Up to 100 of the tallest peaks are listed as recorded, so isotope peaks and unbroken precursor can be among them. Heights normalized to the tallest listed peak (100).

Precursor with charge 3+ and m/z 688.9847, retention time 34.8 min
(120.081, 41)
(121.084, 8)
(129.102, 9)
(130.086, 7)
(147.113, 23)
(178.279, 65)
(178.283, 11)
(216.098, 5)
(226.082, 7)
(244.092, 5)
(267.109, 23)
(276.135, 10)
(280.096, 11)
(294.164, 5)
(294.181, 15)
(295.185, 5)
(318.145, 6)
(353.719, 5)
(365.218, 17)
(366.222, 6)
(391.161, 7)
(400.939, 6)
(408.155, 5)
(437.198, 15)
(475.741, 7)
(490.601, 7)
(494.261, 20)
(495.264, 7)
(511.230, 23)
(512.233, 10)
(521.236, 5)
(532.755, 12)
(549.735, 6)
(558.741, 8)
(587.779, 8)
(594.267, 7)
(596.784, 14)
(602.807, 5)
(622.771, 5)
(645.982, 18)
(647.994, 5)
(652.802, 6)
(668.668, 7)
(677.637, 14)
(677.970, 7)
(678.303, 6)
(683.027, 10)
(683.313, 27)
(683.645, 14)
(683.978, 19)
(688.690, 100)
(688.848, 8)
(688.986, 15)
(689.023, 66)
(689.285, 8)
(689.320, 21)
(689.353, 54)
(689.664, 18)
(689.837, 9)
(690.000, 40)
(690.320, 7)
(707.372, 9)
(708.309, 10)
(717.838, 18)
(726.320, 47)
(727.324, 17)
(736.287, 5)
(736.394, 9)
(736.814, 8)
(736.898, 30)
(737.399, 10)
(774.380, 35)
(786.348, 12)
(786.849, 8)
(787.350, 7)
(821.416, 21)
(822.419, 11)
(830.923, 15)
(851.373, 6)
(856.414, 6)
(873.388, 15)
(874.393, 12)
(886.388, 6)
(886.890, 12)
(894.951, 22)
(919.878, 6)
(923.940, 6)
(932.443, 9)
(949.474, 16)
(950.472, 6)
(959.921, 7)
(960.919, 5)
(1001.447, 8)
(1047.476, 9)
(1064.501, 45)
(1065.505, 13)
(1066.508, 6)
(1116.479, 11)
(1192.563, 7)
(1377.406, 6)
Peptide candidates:
1. HEPFTNFQDQNNVEAFK: 99%
Formula: C92H129N25O30
Calculated monoisotopic mass: 2063.9337 Da
Error: -0.7 ppm
Intensity explained: 51%
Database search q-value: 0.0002
Protein match: 1-pyrroline-5-carboxylate dehydrogenase 2 (putC, P94391)
Protein's organism: Bacillus subtilis
Precursor neutral mass: 2063.932 Da
Residues the ladder does not order: H1-E2, P3-F4, T5-N6
Fragment assignments: y1 at 147.113; y2 at 294.181; y3 at 365.218; y4 at 494.261; y6 at 707.372; y7 at 821.416; y8 at 949.474; y9 at 1064.501; y9++ at 532.755; y10 at 1192.563; y10++ at 596.784; b2 at 267.109; b4 at 511.230; b6 at 726.320; b7 at 873.388; b7++ at 437.198; b8 at 1001.447; b9 at 1116.479; b9++ at 558.741; b10++ at 622.771; b12++ at 736.814; b13++ at 786.348; b15++ at 886.388; b16++ at 959.921; y1-H2O at 129.102; y1-NH3 at 130.086; y8-NH3 at 932.443; y9-NH3 at 1047.476; y10-H2O++ at 587.779; b5-H2O at 594.267; b6-H2O at 708.309; b9-H2O++ at 549.735; parent-NH3+++ at 683.313; parent+++ at 688.986; TN internal at 216.098; QD internal at 244.092; FQ internal at 276.135; FQD internal at 391.161; immonium F at 120.081; immonium F isotope at 121.084; y2 isotope at 295.185; y3 isotope at 366.222; y4 isotope at 495.264; b4 isotope at 512.233; parent-NH3+++ isotope at 683.645; parent-NH3+++ 2nd isotope at 683.978; parent+++ isotope at 689.320; b6 isotope at 727.324; b13++ isotope at 786.849; b13++ 2nd isotope at 787.350; y7 isotope at 822.419; b7 isotope at 874.393; b15++ isotope at 886.890; y8 isotope at 950.472; y9 isotope at 1065.505; y9 2nd isotope at 1066.508

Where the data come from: Sample species: Bacillus subtilis subsp. subtilis str. 168. Sample conditions: strain: 168; material: cells, soluble proteome; treatment: in-cell crosslinking with DSSO; extract: crosslinked peptides enriched by cation exchange and size exclusion chromatography. Cleavage enzyme: trypsin. The instrument in this experiment was Orbitrap Fusion Lumos.